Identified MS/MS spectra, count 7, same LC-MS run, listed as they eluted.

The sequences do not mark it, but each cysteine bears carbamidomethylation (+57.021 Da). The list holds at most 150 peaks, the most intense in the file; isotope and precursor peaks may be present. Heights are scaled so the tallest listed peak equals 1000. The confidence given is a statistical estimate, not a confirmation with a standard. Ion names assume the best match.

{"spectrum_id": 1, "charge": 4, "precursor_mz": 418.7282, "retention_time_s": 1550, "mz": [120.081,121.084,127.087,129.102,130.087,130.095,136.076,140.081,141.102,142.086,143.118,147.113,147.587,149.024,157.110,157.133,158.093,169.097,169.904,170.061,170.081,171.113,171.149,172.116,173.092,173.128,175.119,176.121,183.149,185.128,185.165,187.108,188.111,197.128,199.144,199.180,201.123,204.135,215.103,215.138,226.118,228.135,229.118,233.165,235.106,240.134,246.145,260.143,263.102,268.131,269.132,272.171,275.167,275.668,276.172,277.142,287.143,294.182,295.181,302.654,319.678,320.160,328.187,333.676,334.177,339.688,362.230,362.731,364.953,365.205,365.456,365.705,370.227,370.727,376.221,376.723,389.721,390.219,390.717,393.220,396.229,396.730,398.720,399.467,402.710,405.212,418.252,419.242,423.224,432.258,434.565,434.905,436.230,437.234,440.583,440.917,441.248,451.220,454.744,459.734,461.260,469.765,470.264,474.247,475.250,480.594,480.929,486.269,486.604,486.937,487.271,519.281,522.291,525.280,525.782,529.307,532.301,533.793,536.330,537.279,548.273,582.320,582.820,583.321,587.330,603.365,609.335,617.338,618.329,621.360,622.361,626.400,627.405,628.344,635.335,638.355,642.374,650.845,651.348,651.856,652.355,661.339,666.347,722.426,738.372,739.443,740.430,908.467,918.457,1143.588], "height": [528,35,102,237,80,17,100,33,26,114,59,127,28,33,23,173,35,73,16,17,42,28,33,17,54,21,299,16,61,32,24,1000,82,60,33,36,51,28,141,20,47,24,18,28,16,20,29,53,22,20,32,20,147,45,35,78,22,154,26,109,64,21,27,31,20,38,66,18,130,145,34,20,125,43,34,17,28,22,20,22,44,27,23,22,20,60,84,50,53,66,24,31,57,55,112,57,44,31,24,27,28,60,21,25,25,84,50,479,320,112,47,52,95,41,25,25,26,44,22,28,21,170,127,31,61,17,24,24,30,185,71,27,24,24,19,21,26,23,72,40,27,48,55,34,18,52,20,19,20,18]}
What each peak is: 187.108 is a2 | 120.081 is immonium F | 486.269 is y11^3+ | 486.604 is y11^3+ 13C | 175.119 is y1 | 582.320 is y9^2+ | 275.167 is y4^2+ | 365.205 is y11^4+ 13C | 215.103 is b2 | 364.953 is y11^4+ | 582.820 is y9^2+ 13C | 486.937 is y11^3+ 13C2 | 440.583 is y10^3+ | 188.111 is a2 13C | 469.765 is y7^2+ | 440.917 is y10^3+ 13C | 519.281 is internal-HRPQ | 661.339 is y5-17 | 487.271 is y11^3+ 13C3 | 226.118 is internal-PQ | 275.668 is y4^2+ 13C | 396.229 is y6^2+ | 441.248 is y10^3+ 13C2 | 533.793 is y8^2+ | 525.280 is y8-17^2+ | 339.688 is y5^2+ | 158.093 is y1-17 | 121.084 is immonium F 13C | 365.456 is y11^4+ 13C2 | 583.321 is y9^2+ 13C2 | 461.260 is y3-17 | 389.721 is y12^4+ | 396.730 is y6^2+ 13C | 532.301 is y4-17 | 525.782 is y8-17^2+ 13C | 157.110 is y1-18 | 470.264 is y7^2+ 13C | 365.705 is y11^4+ 13C3 | 176.121 is y1 13C
Likeliest peptide: DVHRPQFIEAFRR at M+1
Estimated probability: 99%
Calculated monoisotopic mass: 1669.8801 Da | Share of listed intensity explained: 49% | Cleavages seen: 10 of 12 | From protein: 60S ribosomal protein L10 (EmuJ_000094300, A0A087VYA4) | Location: 142-154

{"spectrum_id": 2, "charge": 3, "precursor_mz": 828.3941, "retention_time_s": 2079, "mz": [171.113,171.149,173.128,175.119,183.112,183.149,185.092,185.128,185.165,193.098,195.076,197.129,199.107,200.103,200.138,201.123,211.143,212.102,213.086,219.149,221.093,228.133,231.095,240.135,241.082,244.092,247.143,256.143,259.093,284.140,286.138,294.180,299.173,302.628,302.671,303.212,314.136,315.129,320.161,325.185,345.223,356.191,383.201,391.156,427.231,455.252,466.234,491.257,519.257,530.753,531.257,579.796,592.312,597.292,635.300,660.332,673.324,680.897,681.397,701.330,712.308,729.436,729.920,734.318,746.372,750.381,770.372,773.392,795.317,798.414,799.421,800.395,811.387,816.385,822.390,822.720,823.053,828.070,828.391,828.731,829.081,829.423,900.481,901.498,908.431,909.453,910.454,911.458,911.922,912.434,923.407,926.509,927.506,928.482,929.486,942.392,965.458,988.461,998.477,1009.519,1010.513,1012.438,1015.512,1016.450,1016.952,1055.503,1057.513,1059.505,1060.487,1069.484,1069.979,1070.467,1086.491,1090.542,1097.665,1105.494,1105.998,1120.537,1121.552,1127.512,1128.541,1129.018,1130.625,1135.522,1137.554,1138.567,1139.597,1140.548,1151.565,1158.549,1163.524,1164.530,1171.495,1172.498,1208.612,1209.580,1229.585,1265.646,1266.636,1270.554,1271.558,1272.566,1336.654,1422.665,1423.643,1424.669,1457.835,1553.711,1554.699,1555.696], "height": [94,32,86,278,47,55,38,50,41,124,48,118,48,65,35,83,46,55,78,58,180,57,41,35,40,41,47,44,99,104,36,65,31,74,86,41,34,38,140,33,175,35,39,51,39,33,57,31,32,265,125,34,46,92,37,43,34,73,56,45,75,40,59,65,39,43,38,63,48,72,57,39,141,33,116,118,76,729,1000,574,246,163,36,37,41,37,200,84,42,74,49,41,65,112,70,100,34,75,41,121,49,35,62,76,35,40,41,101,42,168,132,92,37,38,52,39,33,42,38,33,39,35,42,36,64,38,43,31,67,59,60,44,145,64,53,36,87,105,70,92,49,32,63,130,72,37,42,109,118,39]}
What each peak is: 175.119 is y1 | 530.753 is y9^2+ | 345.223 is y3 | 1069.484 is b18^2+ | 1069.979 is b18^2+ 13C | 1422.665 is b12 | 531.257 is y9^2+ 13C | 822.720 is prec-17^3+ 13C | 822.390 is prec-17^3+ | 823.053 is prec-17^3+ 13C2 | 734.318 is y12^2+ | 1163.524 is y20^2+ | 466.234 is y8^2+ | 660.332 is y6 | 1060.487 is y9 | 911.922 is b15^2+ | 1086.491 is y18^2+
Likeliest peptide: RGPPFAFIEYEDERDAEDAVR at M+1
Estimated probability: 85%
Calculated monoisotopic mass: 2481.1561 Da | Share of listed intensity explained: 16% | Cleavages seen: 8 of 20 | From protein: Arginine:serine rich splicing factor (EmuJ_001092500, A0A068YEI4) | Location: 509-529

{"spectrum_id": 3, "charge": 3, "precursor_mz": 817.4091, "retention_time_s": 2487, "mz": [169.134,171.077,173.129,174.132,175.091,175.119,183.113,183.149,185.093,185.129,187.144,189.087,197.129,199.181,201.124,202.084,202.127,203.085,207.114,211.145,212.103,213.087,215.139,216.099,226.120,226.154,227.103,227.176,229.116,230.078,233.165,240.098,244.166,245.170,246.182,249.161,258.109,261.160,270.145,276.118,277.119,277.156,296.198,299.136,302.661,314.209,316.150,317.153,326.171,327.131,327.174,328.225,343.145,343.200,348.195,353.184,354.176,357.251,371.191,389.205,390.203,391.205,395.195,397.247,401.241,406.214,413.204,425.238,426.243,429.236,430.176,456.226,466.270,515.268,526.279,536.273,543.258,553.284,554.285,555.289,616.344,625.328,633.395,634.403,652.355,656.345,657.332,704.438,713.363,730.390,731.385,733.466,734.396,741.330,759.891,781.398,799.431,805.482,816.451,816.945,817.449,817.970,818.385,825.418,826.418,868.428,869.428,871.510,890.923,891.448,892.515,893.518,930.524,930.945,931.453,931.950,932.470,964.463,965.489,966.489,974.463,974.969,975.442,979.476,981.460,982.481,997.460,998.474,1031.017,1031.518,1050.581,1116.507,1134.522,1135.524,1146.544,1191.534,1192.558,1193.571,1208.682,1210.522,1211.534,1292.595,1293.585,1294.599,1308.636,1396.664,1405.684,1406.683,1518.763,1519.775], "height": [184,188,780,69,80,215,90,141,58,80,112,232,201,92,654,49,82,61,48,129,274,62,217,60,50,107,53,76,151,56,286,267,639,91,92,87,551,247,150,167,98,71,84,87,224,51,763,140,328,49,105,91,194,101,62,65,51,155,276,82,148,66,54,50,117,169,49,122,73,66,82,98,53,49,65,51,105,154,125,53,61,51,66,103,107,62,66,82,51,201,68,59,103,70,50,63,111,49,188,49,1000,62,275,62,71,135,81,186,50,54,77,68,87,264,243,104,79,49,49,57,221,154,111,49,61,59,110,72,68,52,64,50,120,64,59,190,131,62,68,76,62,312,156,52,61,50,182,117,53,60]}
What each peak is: 316.150 is internal-SEV | 258.109 is b3-18 | 1292.595 is y11 | 371.191 is b4-18 | 930.945 is y16^2+ | 931.453 is y16^2+ 13C | 189.087 is b2 | 974.463 is y17^2+ | 343.145 is internal-PNM | 1191.534 is y10 | 171.077 is b2-18 | 1405.684 is y12 | 406.214 is y3 | 276.118 is b3 | 553.284 is y4 | 974.969 is y17^2+ 13C | 317.153 is internal-SEV 13C | 868.428 is y7 | 554.285 is y4 13C | 1134.522 is y9 | 1406.683 is y12 13C | 401.241 is internal-SSLL | 997.460 is y8 | 652.355 is y5 | 931.950 is y16^2+ 13C2 | 456.226 is internal-PNML | 246.182 is y2 | 328.225 is internal-LLT | 299.136 is internal-SPN | 296.198 is internal-SLL-18 | 430.176 is internal-SPNM | 389.205 is b4 | 869.428 is y7 13C | 826.418 is b16-17^2+ | 1031.017 is y18^2+ | 1135.524 is y9 13C | 781.398 is y6 | 825.418 is y14^2+ | 1519.775 is y13 13C | 555.289 is y4 13C2 | 1518.763 is y13 | 1031.518 is y18^2+ 13C | 314.209 is internal-SLL | 1116.507 is y9-18 | 759.891 is y13^2+ | 890.923 is b17-17^2+ | 979.476 is y8-18
Likeliest peptide: TSSLLSPNMLLTGHESEVFCVK at M+1
Estimated probability: 99%
Calculated monoisotopic mass: 2448.2029 Da | Share of listed intensity explained: 35% | Cleavages seen: 18 of 21 | From protein: U5 small nuclear ribonucleoprotein 40 kDa protein (EmuJ_000472000, A0A068XZ51) | Location: 55-76

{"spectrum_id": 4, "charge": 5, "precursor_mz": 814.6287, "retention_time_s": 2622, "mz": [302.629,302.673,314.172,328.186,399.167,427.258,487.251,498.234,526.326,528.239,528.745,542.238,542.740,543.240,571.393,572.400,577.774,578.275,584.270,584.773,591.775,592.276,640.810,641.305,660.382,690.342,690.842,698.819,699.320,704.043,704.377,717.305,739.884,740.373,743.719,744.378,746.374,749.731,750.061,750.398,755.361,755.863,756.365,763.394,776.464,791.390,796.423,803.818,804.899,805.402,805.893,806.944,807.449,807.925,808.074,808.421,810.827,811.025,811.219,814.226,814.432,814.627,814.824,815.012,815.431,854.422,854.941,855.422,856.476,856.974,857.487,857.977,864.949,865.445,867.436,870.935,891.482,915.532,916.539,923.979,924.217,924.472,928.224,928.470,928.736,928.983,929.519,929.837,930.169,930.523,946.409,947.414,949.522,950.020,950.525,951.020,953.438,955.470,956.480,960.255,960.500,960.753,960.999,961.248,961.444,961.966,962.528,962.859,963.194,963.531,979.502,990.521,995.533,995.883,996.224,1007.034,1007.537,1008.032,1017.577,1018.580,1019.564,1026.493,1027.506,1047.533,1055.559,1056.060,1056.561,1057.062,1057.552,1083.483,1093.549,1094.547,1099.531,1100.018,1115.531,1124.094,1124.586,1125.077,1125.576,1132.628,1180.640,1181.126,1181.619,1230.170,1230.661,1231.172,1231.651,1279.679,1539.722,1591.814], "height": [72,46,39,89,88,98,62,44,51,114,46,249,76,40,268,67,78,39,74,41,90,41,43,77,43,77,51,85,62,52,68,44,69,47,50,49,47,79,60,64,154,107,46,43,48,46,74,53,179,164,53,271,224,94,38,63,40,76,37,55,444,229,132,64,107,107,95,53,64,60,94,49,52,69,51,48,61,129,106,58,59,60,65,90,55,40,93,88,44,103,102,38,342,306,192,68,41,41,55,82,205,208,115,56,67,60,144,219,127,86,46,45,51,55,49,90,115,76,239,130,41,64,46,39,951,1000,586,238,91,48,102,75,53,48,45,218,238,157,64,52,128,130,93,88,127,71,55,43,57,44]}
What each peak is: 1056.060 is y18^2+ 13C | 1055.559 is y18^2+ | 1056.561 is y18^2+ 13C2 | 814.432 is prec^5+ 13C | 949.522 is y16^2+ | 950.020 is y16^2+ 13C | 806.944 is y14^2+ | 571.393 is y5 | 542.238 is b9^2+ | 1017.577 is y9 | 1057.062 is y18^2+ 13C3 | 1124.586 is y19^2+ 13C | 814.627 is prec^5+ 13C2 | 807.449 is y14^2+ 13C | 962.859 is y25^3+ 13C | 1124.094 is y19^2+ | 950.525 is y16^2+ 13C2 | 804.899 is b14^2+ | 805.402 is b14^2+ 13C | 755.361 is b13^2+ | 962.528 is y25^3+ | 814.824 is prec^5+ 13C3 | 1018.580 is y9 13C | 1180.640 is y20^2+ | 1230.661 is y21^2+ 13C | 963.194 is y25^3+ 13C2 | 1007.537 is y17^2+ 13C | 755.863 is b13^2+ 13C | 854.422 is b15^2+ | 930.523 is y8 | 946.409 is b8 | 427.258 is internal-VVDL | 929.519 is y24^3+ | 1007.034 is y17^2+ | 591.775 is b10^2+ | 328.186 is internal-VDL | 399.167 is internal-PDW | 1230.170 is y21^2+ | 963.531 is y25^3+ 13C3 | 698.819 is b12^2+ | 749.731 is y19^3+ | 641.305 is b11^2+ | 542.740 is b9^2+ 13C | 811.025 is prec-17^5+ 13C | 1008.032 is y17^2+ 13C2 | 1231.172 is y21^2+ 13C2 | 704.377 is y18^3+ 13C | 951.020 is y16^2+ 13C3 | 572.400 is y5 13C | 856.476 is y15^2+ | 750.398 is y19^3+ 13C2 | 487.251 is b4 | 699.320 is b12^2+ 13C | 856.974 is y15^2+ 13C | 750.061 is y19^3+ 13C | 814.226 is prec^5+ | 704.043 is y18^3+ | 995.533 is y26^3+ | 1083.483 is b9 | 979.502 is b17^2+ | 756.365 is b13^2+ 13C2 | 498.234 is internal-PDWV | 1279.679 is y22^2+ | 592.276 is b10^2+ 13C | 810.827 is prec-17^5+ | 543.240 is b9^2+ 13C2 | 314.172 is internal-VVD | 947.414 is b8 13C | 811.219 is prec-17^5+ 13C2
Likeliest peptide: TQKEQESDHVVDLVVIHPDWVPQRVDSPFDVALLR at M+2
Estimated probability: 99%
Calculated monoisotopic mass: 4066.0912 Da | Share of listed intensity explained: 66% | Cleavages seen: 18 of 34 | From protein: Glycoprotein Antigen 5 (EmuJ_000184900, A0A087W0J4) | Location: 287-321

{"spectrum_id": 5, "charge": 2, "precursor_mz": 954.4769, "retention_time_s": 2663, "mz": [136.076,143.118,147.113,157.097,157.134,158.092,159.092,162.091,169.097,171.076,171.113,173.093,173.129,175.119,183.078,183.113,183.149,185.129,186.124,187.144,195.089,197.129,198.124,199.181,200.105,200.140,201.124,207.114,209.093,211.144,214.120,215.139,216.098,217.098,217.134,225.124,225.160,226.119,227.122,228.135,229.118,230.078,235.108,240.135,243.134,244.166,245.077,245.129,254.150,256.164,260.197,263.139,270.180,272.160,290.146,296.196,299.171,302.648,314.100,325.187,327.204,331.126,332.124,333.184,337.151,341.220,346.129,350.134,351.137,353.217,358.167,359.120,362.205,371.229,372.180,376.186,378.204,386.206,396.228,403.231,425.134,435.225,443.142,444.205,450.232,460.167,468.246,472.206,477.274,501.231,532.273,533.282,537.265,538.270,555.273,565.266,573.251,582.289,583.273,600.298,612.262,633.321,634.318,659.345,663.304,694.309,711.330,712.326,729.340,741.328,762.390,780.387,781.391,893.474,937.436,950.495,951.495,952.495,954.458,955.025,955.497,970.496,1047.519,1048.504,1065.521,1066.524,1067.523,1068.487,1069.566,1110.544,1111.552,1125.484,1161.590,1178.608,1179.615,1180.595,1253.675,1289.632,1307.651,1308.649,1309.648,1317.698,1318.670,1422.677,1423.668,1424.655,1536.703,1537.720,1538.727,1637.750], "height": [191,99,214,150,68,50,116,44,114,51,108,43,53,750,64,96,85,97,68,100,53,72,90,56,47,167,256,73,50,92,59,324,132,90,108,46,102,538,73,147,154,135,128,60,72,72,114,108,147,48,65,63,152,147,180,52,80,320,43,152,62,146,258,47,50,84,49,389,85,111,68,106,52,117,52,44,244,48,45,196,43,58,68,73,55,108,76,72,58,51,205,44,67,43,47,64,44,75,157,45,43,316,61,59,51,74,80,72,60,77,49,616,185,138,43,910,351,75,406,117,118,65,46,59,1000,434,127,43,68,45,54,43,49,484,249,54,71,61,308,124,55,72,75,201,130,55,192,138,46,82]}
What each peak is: 1065.521 is y9 | 950.495 is y8 | 175.119 is y1 | 780.387 is y6 | 1178.608 is y10 | 1066.524 is y9 13C | 951.495 is y8 13C | 215.139 is internal-LT | 633.321 is y5 | 1307.651 is y11 | 201.124 is internal-ID-28 | 1179.615 is y10 13C | 532.273 is y4 | 1422.677 is y12 | 403.231 is y3 | 781.391 is y6 13C | 290.146 is y2 | 583.273 is b6-17 | 229.118 is internal-ID | 270.180 is b3 | 157.097 is b2 | 254.150 is internal-GLT-18 | 272.160 is internal-GLT | 331.126 is internal-TND | 893.474 is y7 | 230.078 is internal-ND | 216.098 is internal-TN | 1067.523 is y9 13C2 | 1308.649 is y11 13C | 371.229 is b4 | 245.077 is internal-DE | 353.217 is b4-18 | 171.113 is internal-GL | 460.167 is internal-TNDE | 359.120 is internal-NDE | 187.144 is internal-LT-28 | 143.118 is internal-GL-28 | 711.330 is b7-18 | 468.246 is b5-17 | 952.495 is y8 13C2 | 582.289 is b6-18 | 472.206 is internal-NDEI | 197.129 is internal-LT-18 | 243.134 is internal-EI | 1289.632 is y11-18 | 729.340 is b7 | 1048.504 is y9-17 | 1309.648 is y11 13C2 | 362.205 is internal-LFT | 158.092 is y1-17 | 386.206 is y3-17 | 1047.519 is y9-18 | 225.124 is internal-EI-18 | 600.298 is b6
Likeliest peptide: VGLTNDEIDGLFTEIDR at M+1
Estimated probability: 99%
Calculated monoisotopic mass: 1905.9320 Da | Share of listed intensity explained: 54% | Cleavages seen: 15 of 16 | From protein: Calcyphosin protein (A0A068Y9B8) | Location: 73-89

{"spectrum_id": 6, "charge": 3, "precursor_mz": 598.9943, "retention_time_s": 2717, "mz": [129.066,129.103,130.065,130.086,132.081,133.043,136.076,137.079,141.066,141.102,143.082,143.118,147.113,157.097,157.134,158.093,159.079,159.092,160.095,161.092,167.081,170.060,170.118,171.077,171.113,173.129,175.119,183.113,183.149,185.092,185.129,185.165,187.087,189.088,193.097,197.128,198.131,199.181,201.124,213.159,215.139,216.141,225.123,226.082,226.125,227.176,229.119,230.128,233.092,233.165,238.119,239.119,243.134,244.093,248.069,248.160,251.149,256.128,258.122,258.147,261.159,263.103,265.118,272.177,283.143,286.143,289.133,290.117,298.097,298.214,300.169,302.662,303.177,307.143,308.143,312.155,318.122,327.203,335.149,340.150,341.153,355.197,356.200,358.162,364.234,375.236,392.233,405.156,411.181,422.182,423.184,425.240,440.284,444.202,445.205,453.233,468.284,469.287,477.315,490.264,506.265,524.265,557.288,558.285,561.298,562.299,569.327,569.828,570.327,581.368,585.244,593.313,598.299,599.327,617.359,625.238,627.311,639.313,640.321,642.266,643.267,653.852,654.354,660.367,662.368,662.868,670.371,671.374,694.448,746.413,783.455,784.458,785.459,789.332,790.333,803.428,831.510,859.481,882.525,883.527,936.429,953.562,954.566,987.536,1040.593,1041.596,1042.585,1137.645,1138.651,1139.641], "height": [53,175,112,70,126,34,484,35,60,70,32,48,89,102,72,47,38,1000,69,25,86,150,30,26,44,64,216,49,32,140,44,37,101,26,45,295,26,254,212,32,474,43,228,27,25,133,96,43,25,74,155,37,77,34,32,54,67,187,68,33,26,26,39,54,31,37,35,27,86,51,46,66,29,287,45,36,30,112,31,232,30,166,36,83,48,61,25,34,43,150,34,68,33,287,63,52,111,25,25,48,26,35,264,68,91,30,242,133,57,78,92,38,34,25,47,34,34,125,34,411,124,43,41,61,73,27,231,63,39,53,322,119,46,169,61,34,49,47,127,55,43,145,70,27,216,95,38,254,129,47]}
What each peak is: 159.092 is immonium W | 215.139 is a2 | 783.455 is y6 | 307.143 is y2 | 444.202 is y3 | 557.288 is y4 | 199.181 is internal-LI-28 | 1137.645 is y10 | 569.327 is y10^2+ | 340.150 is b3-18 | 670.371 is y5 | 225.123 is b2-18 | 1040.593 is y9 | 201.124 is internal-LD-28 | 256.128 is internal-PSA | 129.103 is y1-18 | 355.197 is internal-PSAV | 238.119 is internal-PSA-18 | 953.562 is y8 | 185.092 is internal-PS | 227.176 is internal-LI | 569.828 is y10^2+ 13C | 1138.651 is y10 13C | 882.525 is y7 | 639.313 is b5-18 | 784.458 is y6 13C | 468.284 is internal-PSAVL | 157.097 is internal-PS-28 | 229.119 is internal-LD | 1041.596 is y9 13C | 147.113 is y1 | 298.097 is internal-HC | 167.081 is internal-PS-18 | 358.162 is b3 | 581.368 is internal-PSAVLI | 243.134 is b2 | 662.368 is y11^2+ | 954.566 is y8 13C | 130.086 is y1-17 | 160.095 is immonium W 13C | 251.149 is internal-LH | 445.205 is y3 13C | 671.374 is y5 13C | 570.327 is y10^2+ 13C2 | 883.527 is y7 13C | 272.177 is internal-LW-28 | 453.233 is b4-18 | 364.234 is internal-ILH | 143.118 is internal-AV-28 | 300.169 is internal-LW | 785.459 is y6 13C2 | 171.113 is internal-AV | 653.852 is y11-17^2+ | 216.141 is a2 13C | 411.181 is internal-LHC | 654.354 is y11-17^2+ 13C | 185.165 is internal-VL-28 | 356.200 is internal-PSAV 13C | 524.265 is internal-ILHC | 289.133 is y2-18 | 640.321 is b5-18 13C | 133.043 is immonium C(cam) | 258.147 is internal-SAV | 213.159 is internal-VL | 341.153 is b3-18 13C | 290.117 is y2-17 | 662.868 is y11^2+ 13C | 226.125 is b2-18 13C | 477.315 is internal-LILH | 392.233 is y6^2+ | 469.287 is internal-PSAVL 13C
Likeliest peptide: ELDLWPSAVLILHCK at M+1
Estimated probability: 99%
Calculated monoisotopic mass: 1792.9546 Da | Share of listed intensity explained: 62% | Cleavages seen: 13 of 14 | From protein: UBX domain-containing protein 4 (EmuJ_000870300, A0A068YCS6) | Location: 451-465

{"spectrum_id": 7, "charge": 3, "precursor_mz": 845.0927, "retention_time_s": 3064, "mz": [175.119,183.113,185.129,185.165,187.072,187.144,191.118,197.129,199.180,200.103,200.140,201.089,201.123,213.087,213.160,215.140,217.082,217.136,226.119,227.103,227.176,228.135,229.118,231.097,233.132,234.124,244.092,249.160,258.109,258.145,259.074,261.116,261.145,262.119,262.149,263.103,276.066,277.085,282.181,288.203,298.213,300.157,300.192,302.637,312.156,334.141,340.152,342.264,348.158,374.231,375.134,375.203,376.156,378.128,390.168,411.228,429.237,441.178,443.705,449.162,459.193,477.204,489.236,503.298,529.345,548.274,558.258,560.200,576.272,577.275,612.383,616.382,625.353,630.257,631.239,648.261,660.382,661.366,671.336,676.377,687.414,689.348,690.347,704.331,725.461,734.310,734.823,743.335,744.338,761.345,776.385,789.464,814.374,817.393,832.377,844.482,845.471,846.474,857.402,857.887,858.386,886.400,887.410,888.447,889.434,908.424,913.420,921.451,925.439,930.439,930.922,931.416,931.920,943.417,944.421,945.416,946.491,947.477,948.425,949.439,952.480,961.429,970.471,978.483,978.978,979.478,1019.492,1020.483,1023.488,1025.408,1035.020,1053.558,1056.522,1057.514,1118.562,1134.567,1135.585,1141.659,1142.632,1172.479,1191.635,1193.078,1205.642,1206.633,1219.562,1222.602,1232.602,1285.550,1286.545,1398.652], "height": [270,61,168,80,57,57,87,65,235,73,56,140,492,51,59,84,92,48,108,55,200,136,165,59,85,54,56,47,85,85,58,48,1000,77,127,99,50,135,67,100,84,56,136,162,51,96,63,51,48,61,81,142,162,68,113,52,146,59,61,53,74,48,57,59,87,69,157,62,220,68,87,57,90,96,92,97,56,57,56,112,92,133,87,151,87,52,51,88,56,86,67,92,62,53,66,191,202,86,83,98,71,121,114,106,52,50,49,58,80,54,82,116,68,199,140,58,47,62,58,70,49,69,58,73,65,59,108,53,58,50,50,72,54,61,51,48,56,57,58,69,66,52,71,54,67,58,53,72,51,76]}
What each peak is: 261.145 is y2 | 201.123 is b2 | 576.272 is b5 | 376.156 is internal-VEM[+15.9949] | 558.258 is b5-18 | 429.237 is b4 | 375.203 is internal-NFL | 300.192 is b3 | 689.348 is b6 | 262.149 is y2 13C | 931.416 is b17^2+ 13C | 390.168 is internal-EM[+15.9949]I | 625.353 is b6-64 | 690.347 is b6 13C | 258.145 is internal-ISG | 298.213 is internal-LLA | 857.402 is b16^2+ | 930.922 is b17^2+ | 978.483 is y18^2+ | 548.274 is a5 | 931.920 is b17^2+ 13C2 | 577.275 is b5 13C | 282.181 is b3-18 | 776.385 is b7 | 978.978 is y18^2+ 13C | 183.113 is b2-18 | 374.231 is y3 | 503.298 is internal-KNFL | 979.478 is y18^2+ 13C2 | 948.425 is b9 | 1222.602 is y22^2+ | 661.366 is y11-17^2+ | 489.236 is internal-LVEM[+15.9949] | 671.336 is b6-18 | 930.439 is b9-18 | 411.228 is b4-18 | 348.158 is internal-M[+15.9949]IS | 477.204 is internal-EM[+15.9949]IS
Likeliest peptide: SLVEM[+15.9949]ISGDTSGDYKNFLLAILE at M+2
Estimated probability: 98%
Calculated monoisotopic mass: 2530.2513 Da | Share of listed intensity explained: 34% | Cleavages seen: 12 of 22 | From protein: Annexin (EmuJ_000243600, A0A087W1V1) | Location: 288-310

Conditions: The origin of the sample is Echinococcus multilocularis. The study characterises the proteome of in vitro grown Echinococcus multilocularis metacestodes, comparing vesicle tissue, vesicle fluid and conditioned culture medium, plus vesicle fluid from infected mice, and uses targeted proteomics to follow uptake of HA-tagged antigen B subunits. Vesicle tissue lysed in 8 M urea, reduced, alkylated, short SDS-PAGE, lane cut into five slices, in-gel trypsin digestion; nanoLC C18 40-min gradient on Q Exactive, data-dependent top-10 label-free acquisition. Recorded for this sample: material: metacestode vesicle tissue; method: nanoLC C18, Q Exactive, data-dependent label-free. Cleavage enzyme: trypsin. Fragmentation type: HCD.